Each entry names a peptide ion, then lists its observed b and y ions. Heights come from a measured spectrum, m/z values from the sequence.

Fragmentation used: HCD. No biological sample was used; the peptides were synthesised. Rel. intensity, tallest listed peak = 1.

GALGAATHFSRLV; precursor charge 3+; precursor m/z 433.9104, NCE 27
118.086: 0.005 y1
129.066: 0.092 b2
231.170: 0.006 y2
242.150: 0.052 b3
299.171: 0.007 b4
370.208: 0.002 b5
379.719: 0.133 y6^2
387.271: 0.010 y3
430.243: 0.099 y7^2
465.761: 0.102 y8^2
474.303: 0.070 y4
501.280: 0.145 y9^2
529.791: 1.000 y10^2
535.281: 0.002 b11^2
586.333: 0.314 y11^2
591.823: 0.002 b12^2
621.372: 0.135 y5
758.431: 0.084 y6
859.478: 0.037 y7
930.516: 0.013 y8
1001.553: 0.002 y9
1058.574: 0.004 y10

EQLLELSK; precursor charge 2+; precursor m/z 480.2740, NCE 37
147.113: 0.323 y1
234.145: 1.000 y2
258.108: 0.170 b2
295.181: 0.007 y5^2
347.229: 0.594 y3
371.193: 0.033 b3
476.271: 0.562 y4
484.277: 0.006 b4
589.356: 0.571 y5
702.440: 0.399 y6

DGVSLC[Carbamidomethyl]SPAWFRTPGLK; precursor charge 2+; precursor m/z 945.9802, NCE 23
147.113: 0.075 y1
272.124: 0.060 b3
359.156: 0.071 b4
414.271: 0.459 y4
515.319: 0.048 y5
632.271: 0.067 b6
671.420: 0.228 y6
710.364: 0.082 y12^2
719.303: 0.165 b7
766.906: 0.154 y13^2
810.422: 0.418 y14^2
818.488: 0.245 y7
859.956: 0.053 y15^2
872.927: 0.164 b16^2
887.393: 0.063 b9
888.467: 1.000 y16^2
1004.568: 0.074 y8
1073.472: 0.056 b10
1172.657: 0.506 y10
1259.690: 0.331 y11
1419.720: 0.280 y12
1477.689: 0.165 b13

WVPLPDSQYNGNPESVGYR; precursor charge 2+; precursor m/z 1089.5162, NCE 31
175.119: 0.086 y1
286.155: 0.413 b2
338.182: 0.039 y2
383.208: 0.140 b3
395.204: 0.356 y3
494.272: 0.097 y4
496.292: 0.040 b4
581.304: 0.264 y5
710.347: 0.042 y6
735.834: 0.032 y13^2
807.400: 0.864 y7
841.874: 1.000 y15^2
898.416: 0.116 y16^2
921.442: 0.099 y8
946.942: 0.357 y17^2
978.464: 0.401 y9
996.477: 0.045 y18^2
1092.507: 0.425 y10
1255.570: 0.410 y11
1383.629: 0.104 y12
1470.661: 0.338 y13
1585.688: 0.106 y14
1682.740: 0.812 y15
1684.760: 0.050 b15
1795.825: 0.046 y16
1892.877: 0.223 y17

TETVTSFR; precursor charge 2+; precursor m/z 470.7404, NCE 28
175.119: 0.026 y1
231.098: 0.402 b2
255.637: 0.002 y4^2
322.187: 0.027 y2
332.145: 0.089 b3
355.695: 0.008 y6^2
409.219: 0.095 y3
431.214: 0.055 b4
510.267: 0.447 y4
532.261: 0.002 b5
609.336: 0.236 y5
710.383: 1.000 y6
839.426: 0.038 y7

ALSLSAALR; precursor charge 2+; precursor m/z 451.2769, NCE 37
175.119: 0.364 y1
185.128: 0.494 b2
259.158: 0.003 y5^2
272.160: 0.150 b3
288.203: 0.056 y2
315.700: 0.002 y6^2
359.240: 0.120 y3
430.277: 0.207 y4
472.277: 0.004 b5
517.309: 0.857 y5
543.314: 0.007 b6
614.351: 0.003 b7
630.393: 0.247 y6
717.425: 1.000 y7
830.509: 0.014 y8

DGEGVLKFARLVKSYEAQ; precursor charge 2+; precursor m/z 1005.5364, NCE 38
147.076: 1.000 y1
173.056: 0.244 b2
218.114: 0.387 y2
302.098: 0.282 b3
359.120: 0.952 b4
458.188: 0.377 b5
537.291: 0.145 b10^2
707.414: 0.128 b13^2
725.346: 0.181 y6
896.983: 0.093 b16^2
1073.574: 0.095 b10
1093.600: 0.083 y9
1285.726: 0.103 b12
1311.706: 0.281 y11
1413.821: 0.088 b13
1439.801: 0.184 y12
1552.885: 0.097 y13

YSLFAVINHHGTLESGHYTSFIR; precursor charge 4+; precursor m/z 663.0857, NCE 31
175.119: 0.321 y1
251.103: 0.616 b2
364.187: 0.101 b3
462.240: 0.197 y7^2
490.751: 0.056 y8^2
522.303: 0.200 y4
534.267: 0.349 y9^2
619.299: 0.196 y16^3
623.351: 0.546 y5
655.330: 0.093 y11^2
656.994: 0.448 y17^3
690.017: 0.543 y18^3
713.696: 1.000 y19^3
734.365: 0.457 y13^2
762.719: 0.982 y20^3
786.414: 0.675 y6
800.413: 0.267 y21^3
802.894: 0.688 y14^2
829.424: 0.376 y22^3
871.424: 0.358 y15^2
923.473: 0.104 y7
928.445: 0.424 y16^2
980.495: 0.116 y8
984.987: 0.400 y17^2
1034.522: 0.239 y18^2
1067.527: 0.283 y9
1070.040: 0.193 y19^2
1143.574: 0.091 y20^2
1196.569: 0.069 y10
1467.723: 0.095 y13